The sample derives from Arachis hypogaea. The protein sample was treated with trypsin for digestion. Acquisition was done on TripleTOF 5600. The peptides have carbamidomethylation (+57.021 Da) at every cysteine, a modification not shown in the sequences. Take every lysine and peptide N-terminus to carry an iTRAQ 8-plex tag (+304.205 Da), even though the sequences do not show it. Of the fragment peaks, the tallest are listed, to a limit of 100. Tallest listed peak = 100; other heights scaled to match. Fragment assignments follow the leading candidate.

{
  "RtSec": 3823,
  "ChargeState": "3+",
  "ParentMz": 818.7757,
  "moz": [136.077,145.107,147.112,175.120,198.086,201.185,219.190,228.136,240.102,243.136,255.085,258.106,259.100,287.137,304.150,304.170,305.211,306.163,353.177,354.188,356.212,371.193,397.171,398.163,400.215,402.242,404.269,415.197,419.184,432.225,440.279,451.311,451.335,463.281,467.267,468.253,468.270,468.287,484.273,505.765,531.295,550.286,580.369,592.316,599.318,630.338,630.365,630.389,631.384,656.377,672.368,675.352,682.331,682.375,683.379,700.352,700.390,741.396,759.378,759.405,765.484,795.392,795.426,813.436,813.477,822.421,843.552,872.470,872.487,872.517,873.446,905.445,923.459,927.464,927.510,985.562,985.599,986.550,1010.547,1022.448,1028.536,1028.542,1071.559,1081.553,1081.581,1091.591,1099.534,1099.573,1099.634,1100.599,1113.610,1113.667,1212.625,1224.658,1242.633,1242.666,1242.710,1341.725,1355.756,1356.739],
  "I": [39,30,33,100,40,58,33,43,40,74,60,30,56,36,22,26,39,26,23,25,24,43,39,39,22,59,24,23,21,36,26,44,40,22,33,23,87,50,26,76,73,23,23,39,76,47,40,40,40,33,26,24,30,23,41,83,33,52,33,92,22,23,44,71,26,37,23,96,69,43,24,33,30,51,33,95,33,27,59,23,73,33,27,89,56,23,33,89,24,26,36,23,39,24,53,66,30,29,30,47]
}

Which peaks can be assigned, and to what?
y(1) +R (175.120) | y(3) +QE (432.225) | y(4) +V (531.295) | y(5) +V (630.365) | y(6) +E (759.405) | y(7) +L (872.487) | y(8) +L (985.562) | y(9) +Q (1113.610) | y(10) +E (1242.666) | y(11) +I (1355.756) | b(1) +Y (468.270) | b(2) +M (599.318) | b(3) +T (700.352) | b(4) +I (813.436) | b(6) +NT (1028.536) | b(7) +A (1099.573) | b(9) +IE (1341.725) | y(2)-NH3 (287.137) | y(3)-NH3 (415.197) | y(6)-H2O (741.396) | y(6)-H2O++ (371.193) | y(8)-H2O++ (484.273) | y(10)-H2O (1224.658) | b(4)-H2O (795.426) | b(6)-H2O (1010.547) | b(7)-H2O (1081.553) | a(1) (440.279) | a(3) (672.368) | imm Y (136.077) | whole tag (305.211)

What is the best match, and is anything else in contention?
YMTINTAIEQLLEVVQER (confidence 99%)

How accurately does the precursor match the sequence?
Theory gives m/z 818.7787; the error is then -3.7 ppm.

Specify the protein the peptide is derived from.
diphthine methyl ester synthase (Ahy_A07g034660, A0A445CCF1), residues 192 to 209 (not unique: other genes encoding it, 1).

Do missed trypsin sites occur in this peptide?
None were missed.